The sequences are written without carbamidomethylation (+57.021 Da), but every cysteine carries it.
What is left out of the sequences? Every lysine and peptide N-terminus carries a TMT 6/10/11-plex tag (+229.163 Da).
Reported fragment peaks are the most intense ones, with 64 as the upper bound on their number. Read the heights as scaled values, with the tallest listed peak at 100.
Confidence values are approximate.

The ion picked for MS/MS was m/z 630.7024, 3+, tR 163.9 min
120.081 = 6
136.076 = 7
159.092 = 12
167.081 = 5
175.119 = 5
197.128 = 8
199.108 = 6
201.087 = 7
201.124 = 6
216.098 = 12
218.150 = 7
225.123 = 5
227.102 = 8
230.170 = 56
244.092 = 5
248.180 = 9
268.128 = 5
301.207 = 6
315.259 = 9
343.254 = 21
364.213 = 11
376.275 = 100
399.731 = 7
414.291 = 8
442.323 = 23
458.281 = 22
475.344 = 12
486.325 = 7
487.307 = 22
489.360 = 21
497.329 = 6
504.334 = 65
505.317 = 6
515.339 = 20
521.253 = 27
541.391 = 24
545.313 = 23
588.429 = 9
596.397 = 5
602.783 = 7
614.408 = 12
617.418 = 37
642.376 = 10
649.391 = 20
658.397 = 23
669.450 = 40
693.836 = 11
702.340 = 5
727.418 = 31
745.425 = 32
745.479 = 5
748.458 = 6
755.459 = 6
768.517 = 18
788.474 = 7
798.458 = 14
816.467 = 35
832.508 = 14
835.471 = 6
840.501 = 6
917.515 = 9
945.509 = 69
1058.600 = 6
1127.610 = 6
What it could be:
* IDSLSAQ[Deamidated]LSQLQK, 99%
Elemental formula: C77[13C]8H146N18[15N]2O27
Monoisotopic mass: 1889.0875 Da
Cleavages seen: 12 of 12
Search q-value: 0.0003
Order not shown by the fragments: none
Peak labels:
ion	m/z
y1	376.275
y2	504.334
y3	617.418
y4	745.479
y5	832.508
b1	343.254
b2	458.281
b3	545.313
b4	658.397
b5	745.425
b6	816.467
b7	945.509
b8	1058.600
y2-H2O	486.325
y2-NH3	487.307
b5-H2O	727.418
b6-H2O	798.458
b9-H2O	1127.610
a1	315.259
a6	788.474
a7	917.515
int. AQ[Deamidated]	201.087
int. SL	201.124
int. SQ	216.098
whole tag	230.170

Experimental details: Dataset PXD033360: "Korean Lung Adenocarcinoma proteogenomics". The specimen is from Homo sapiens. Digestion protease: trypsin. These are HCD spectra acquired on Q Exactive.